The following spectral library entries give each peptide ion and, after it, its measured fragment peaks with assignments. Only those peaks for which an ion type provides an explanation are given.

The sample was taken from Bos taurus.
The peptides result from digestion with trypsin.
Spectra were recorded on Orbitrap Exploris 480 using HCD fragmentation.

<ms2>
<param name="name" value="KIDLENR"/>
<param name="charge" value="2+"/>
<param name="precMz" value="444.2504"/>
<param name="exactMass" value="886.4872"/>
<mz>112.087 158.092 175.119 214.191 224.175 272.135 289.161 418.204 435.740 531.288 629.284 646.315 759.399</mz>
<intensity>7 5 24 5 6 7 22 7 9 41 5 100 69</intensity>
<ion>"imm R-NH3" "y1-NH3" "y1" "a2" "b2-H2O" "y2-NH3" "y2" "y3" "p-NH3²⁺" "y4" "y5-NH3" "y5" "y6"</ion>
</ms2>
Assignment confidence: probable

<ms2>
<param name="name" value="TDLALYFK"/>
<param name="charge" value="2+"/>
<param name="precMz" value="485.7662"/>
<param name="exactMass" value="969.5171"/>
<mz>120.081 129.102 130.086 136.076 147.113 157.133 185.128 189.087 199.072 201.123 217.082 229.118 276.170 277.155 283.144 294.181 298.212 300.155 302.171 311.138 312.156 330.165 348.192 373.208 383.194 401.204 413.239 424.224 457.244 461.277 495.261 570.328 641.366 754.449 869.477</mz>
<intensity>38 44 20 61 55 17 42 81 6 21 100 13 15 17 20 92 29 26 6 8 7 18 22 6 3 5 13 6 63 6 5 37 74 52 22</intensity>
<ion>"imm F" "y1-H2O" "y1-NH3" "imm Y" "y1" "internal LA-CO" "internal LA" "a2" "b2-H2O" "internal DL-CO" "b2" "internal DL" "y2-H2O" "y2-NH3" "internal YF-CO" "y2" "internal LAL" "internal DLA" "a3" "internal YF" "b3-H2O" "b3" "internal ALY" "a4" "b4-H2O" "b4" "internal DLAL" "internal LYF" "y3" "internal LALY" "internal ALYF" "y4" "y5" "y6" "y7"</ion>
</ms2>
Assignment confidence: confident